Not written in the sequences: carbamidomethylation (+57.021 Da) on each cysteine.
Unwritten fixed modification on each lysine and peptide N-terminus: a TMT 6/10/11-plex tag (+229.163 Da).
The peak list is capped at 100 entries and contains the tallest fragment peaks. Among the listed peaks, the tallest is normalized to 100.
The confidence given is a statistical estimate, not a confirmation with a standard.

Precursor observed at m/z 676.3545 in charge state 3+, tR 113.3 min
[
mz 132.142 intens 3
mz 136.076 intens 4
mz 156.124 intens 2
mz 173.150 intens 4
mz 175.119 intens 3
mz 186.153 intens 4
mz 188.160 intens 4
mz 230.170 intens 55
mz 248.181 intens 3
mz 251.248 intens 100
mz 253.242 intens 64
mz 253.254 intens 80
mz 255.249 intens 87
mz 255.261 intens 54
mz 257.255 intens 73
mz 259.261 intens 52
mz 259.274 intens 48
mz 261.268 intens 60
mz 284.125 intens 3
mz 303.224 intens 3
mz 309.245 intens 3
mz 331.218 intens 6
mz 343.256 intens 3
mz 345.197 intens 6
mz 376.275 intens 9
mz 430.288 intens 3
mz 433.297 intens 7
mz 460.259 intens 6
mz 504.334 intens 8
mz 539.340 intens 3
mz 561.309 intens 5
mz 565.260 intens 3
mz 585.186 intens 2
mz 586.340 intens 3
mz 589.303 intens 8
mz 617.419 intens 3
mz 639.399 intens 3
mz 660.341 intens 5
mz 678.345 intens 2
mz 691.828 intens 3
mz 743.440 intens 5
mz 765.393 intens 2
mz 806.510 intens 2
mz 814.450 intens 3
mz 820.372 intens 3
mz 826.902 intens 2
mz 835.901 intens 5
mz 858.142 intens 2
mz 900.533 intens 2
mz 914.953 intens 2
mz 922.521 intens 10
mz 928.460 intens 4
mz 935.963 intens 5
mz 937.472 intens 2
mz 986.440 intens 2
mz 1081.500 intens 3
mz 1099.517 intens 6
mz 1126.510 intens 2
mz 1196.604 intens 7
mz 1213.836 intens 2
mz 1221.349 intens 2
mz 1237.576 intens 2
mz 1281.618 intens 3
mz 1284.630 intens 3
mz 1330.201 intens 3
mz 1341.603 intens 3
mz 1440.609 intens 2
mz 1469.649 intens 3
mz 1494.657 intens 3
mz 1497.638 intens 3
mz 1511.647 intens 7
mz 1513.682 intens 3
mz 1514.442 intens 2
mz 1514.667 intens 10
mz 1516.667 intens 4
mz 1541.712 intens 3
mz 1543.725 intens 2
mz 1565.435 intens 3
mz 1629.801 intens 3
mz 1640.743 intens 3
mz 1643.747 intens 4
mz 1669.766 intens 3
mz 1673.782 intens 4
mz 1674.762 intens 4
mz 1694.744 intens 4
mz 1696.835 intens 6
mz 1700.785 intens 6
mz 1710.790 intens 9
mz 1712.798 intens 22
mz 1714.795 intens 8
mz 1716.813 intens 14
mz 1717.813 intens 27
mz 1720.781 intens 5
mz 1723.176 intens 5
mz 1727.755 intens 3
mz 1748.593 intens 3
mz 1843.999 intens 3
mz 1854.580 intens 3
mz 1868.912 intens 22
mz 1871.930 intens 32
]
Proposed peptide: TEEACATLPGELAGK, carrying a sodium ion in place of a proton (+21.982 Da) at an undetermined site - tentative
Fragment annotation:
  376.275 y1
  433.297 y2
  504.334 y3
  617.419 y4
  922.521 y7
  1696.835 y14
  331.218 b1
  460.259 b2
  589.303 b3
  660.341 b4
  820.372 b5
  303.224 a1
  561.309 a3
  230.170 intact tag

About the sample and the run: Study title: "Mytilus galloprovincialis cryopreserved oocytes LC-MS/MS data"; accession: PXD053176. The sample under study is from Mytilus galloprovincialis. Experimental condition: material: oocytes; multiplexed conditions: seawater control, DMSO 1.5 M, ethylene glycol 1.5 M, each cryoprotectant with flash freezing or monitored slow freezing; fraction: 3. Proteins were proteolysed with trypsin. Spectra from LTQ Orbitrap Elite.